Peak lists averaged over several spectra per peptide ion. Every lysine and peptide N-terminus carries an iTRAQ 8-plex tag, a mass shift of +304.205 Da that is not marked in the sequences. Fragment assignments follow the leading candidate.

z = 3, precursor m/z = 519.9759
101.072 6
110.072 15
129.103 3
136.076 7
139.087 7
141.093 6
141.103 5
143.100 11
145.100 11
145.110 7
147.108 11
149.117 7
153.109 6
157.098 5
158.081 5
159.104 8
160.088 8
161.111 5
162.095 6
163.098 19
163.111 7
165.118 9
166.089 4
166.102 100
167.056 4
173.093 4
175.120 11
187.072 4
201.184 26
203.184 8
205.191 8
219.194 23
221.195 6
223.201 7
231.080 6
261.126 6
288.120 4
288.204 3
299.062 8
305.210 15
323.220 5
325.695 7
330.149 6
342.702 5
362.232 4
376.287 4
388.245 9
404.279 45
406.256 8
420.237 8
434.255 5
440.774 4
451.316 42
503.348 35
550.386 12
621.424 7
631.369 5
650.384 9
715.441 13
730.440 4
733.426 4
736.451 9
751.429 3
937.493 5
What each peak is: {"451.316": "y1", "550.386": "y2", "621.424": "y3", "736.451": "y4", "404.279": "b1", "503.348": "b2", "650.384": "b3", "751.429": "b4", "937.493": "b6", "733.426": "b4-H2O", "376.287": "a1", "288.120": "internal TAD", "305.210": "tag ion"}
Match: VVM(+15.99)TADAVK (high)
Elemental formula: C54[13C]14H120N16[15N]2O20S
Bonds covered: 8 of 8
Residues the ladder does not order: none

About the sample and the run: organism=Escherichia coli. How were the ions fragmented? By HCD.